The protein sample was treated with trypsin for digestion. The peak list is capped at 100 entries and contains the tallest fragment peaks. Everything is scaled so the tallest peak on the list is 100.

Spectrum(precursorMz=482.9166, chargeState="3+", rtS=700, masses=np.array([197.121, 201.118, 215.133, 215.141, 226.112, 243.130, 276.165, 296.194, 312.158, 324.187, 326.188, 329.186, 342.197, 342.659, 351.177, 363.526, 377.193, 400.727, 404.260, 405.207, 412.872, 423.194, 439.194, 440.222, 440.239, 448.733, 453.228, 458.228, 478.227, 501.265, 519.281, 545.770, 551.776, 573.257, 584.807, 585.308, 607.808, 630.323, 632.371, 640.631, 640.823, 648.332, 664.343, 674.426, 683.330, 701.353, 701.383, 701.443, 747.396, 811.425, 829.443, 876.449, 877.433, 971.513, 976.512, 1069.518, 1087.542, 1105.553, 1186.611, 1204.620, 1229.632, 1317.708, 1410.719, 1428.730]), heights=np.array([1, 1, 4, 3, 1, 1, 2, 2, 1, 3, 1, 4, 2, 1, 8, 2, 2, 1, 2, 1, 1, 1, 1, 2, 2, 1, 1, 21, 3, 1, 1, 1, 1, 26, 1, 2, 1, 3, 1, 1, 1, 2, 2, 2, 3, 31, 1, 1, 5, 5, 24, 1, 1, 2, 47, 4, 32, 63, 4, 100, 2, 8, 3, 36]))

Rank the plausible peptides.
EIVEFKKDEGPR
Certainty: 0.99

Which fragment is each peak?
y3 (329.19), y4 (458.23), y5 (573.26), y6 (701.35), y6²⁺ (351.18), y7 (829.44), y8 (976.51), y9 (1105.55), y10 (1204.62), y11 (1317.71), b2 (243.13), b3 (342.20), y3-NH3 (312.16), y4-H2O (440.22), y6-H2O (683.33), y6-NH3²⁺ (342.66), y7-H2O (811.43), y9-H2O (1087.54), y10-H2O (1186.61), b3-H2O (324.19), b4-H2O (453.23), b8-H2O (971.51), a2 (215.14), int. FKK (404.26), int. EFK (405.21), int. KKDE (501.27)

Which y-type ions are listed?
y3, y4, y5, y6, y7, y8, y9, y10 and y11.